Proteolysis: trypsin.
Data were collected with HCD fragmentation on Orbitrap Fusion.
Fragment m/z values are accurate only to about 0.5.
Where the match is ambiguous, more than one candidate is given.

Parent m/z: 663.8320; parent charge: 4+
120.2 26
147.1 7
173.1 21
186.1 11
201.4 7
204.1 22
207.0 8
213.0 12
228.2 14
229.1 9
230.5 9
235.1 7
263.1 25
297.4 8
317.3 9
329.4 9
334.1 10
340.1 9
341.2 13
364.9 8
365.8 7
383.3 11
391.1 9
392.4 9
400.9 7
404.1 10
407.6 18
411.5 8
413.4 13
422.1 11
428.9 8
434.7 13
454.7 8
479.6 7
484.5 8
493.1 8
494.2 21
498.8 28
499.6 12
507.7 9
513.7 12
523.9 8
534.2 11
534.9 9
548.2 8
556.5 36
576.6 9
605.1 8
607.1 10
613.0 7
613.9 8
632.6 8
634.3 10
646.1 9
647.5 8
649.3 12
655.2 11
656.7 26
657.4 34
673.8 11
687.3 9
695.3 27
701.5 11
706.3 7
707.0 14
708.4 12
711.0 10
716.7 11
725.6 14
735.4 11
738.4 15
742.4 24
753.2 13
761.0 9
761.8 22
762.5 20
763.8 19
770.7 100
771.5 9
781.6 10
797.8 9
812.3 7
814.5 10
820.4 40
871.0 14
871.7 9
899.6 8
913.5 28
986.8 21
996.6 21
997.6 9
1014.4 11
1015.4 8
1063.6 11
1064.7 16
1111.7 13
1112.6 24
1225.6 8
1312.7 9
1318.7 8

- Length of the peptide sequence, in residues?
  25 residues in total.

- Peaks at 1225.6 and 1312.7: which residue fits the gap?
  Gap 87.1: serine (S), residue mass 87.0.

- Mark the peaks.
  147.1 y1 +K | 204.1 y2 +G | 317.3 y3 +L | 404.1 y4 +S | 762.5 y7 +MNI | 899.6 y8 +H | 1111.7 y10 +PD | 556.5 y10++ | 1225.6 y11 +N | 1312.7 y12 +S | 706.3 y13++ +V | 770.7 y15++ +GA | 695.3 b6 | 913.5 b8 +FA | 186.1 y2-H2O | 507.7 b9++ or y9++ | 996.6 b9-H2O or y9-H2O | 1014.4 y9 or b9 | 120.2 F immonium

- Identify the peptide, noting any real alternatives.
  LVHGQC[Carbamidomethyl]FATVGAVSNPDHMNISLGK
Probability correct: 99%